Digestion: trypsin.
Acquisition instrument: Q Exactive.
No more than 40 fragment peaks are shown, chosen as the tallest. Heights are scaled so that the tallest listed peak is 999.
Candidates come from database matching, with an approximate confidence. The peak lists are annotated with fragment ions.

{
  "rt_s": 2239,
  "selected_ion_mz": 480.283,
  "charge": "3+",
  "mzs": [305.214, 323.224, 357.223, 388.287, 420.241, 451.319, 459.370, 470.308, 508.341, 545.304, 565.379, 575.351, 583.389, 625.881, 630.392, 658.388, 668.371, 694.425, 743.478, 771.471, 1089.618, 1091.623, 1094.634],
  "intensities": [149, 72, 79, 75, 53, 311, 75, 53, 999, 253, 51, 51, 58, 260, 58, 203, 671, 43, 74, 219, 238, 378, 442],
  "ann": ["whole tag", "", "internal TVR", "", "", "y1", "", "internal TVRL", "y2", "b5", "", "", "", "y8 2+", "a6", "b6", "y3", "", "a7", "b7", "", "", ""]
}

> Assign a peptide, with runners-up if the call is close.
STTVRLLC[Carbamidomethyl]GK[TMTpro], near certain, 99%